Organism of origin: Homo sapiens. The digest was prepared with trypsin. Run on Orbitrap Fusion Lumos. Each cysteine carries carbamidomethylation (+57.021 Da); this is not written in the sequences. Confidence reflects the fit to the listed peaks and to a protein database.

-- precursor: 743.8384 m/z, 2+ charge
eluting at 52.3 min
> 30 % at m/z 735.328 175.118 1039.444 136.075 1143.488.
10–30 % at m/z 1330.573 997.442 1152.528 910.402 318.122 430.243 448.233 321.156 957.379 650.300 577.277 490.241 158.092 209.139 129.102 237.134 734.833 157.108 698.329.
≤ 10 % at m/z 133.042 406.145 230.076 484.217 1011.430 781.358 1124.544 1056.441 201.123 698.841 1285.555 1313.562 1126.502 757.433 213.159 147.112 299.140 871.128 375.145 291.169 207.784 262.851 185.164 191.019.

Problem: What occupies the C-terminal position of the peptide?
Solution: Arginine [R].

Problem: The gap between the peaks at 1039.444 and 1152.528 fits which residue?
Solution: Measured gap 113.084 versus residue mass 113.084: a match to leucine or isoleucine (L/I).

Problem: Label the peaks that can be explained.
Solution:
  175.12 y1
  448.23 y3
  577.28 y4
  997.44 y8
  1330.57 y11
  490.24 b4
  781.36 b7
  910.40 b8
  1039.44 b9
  1152.53 b10
  157.11 y1-H2O
  158.09 y1-NH3
  318.12 y2-NH3
  1313.56 y11-NH3
  734.83 p-H2O 2+
  735.33 p-NH3 2+
  133.04 immonium C(cam)

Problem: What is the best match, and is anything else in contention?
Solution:
- RGFEGSFEELCR	99%

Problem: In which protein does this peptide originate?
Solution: Long-chain-fatty-acid--CoA ligase 1 (ACSL1, P33121), residues 615 to 626.

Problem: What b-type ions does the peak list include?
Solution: b4, b7, b8, b9 and b10.